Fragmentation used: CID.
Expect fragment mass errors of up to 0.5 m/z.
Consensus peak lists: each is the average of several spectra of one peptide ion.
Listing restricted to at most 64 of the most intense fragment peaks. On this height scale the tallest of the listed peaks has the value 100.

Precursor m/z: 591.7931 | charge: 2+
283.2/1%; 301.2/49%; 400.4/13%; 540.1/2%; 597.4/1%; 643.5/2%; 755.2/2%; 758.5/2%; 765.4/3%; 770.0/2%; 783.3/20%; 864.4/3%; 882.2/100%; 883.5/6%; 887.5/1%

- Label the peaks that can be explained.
  882.2 -> b8, 301.2 -> y3, 783.3 -> b7, 400.4 -> y4, 864.4 -> b8-H2O, 765.4 -> b7-H2O, 643.5 -> y6, 758.5 -> y7, 283.2 -> y3-H2O, 597.4 -> b6

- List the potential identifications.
  #1 Q[Gln->pyro-Glu]AIEDGWVPGK - 99%